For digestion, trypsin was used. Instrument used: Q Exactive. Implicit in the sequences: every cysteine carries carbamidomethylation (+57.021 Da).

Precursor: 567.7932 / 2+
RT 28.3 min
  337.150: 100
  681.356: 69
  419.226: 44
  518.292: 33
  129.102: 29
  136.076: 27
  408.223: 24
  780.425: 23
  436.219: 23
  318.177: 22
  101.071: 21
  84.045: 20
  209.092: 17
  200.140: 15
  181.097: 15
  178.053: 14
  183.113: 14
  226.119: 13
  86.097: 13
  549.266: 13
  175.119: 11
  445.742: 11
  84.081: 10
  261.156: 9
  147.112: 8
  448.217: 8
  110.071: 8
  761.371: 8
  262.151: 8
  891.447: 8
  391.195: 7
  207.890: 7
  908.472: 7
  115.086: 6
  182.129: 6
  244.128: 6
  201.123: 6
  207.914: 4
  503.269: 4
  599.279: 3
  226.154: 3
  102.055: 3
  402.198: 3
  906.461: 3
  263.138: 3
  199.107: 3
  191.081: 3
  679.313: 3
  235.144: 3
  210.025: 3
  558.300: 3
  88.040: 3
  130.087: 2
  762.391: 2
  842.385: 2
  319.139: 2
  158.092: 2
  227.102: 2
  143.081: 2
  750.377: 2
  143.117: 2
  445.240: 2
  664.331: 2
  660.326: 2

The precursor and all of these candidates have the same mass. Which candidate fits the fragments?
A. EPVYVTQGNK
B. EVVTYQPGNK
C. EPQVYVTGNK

Result: C, EPQVYVTGNK. Matching the b and y ions to the spectrum gives 6 for A, 5 for B and 10 for C.

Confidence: 0.99
Ion assignments: 84.045: imm E-H2O | 84.081: imm K-NH3 | 101.071: imm Q | 102.055: a1 | 129.102: y1-H2O | 130.087: y1-NH3 | 136.076: imm Y | 147.112: y1 | 183.113: internal-VT-H2O | 199.107: a2 | 201.123: internal-VT | 209.092: b2-H2O | 226.119: internal-PQ | 227.102: b2 | 235.144: internal-VY-CO | 244.128: y2-NH3 | 261.156: y2 | 263.138: internal-VY | 318.177: y3 | 337.150: b3-H2O | 391.195: internal-QVY | 402.198: y4-NH3 | 419.226: y4 | 436.219: b4-H2O | 445.742: y8-H2O(2+) | 503.269: y9(2+) | 518.292: y5 | 599.279: b5-H2O | 664.331: y6-NH3 | 681.356: y6 | 780.425: y7 | 891.447: y8-NH3 | 908.472: y8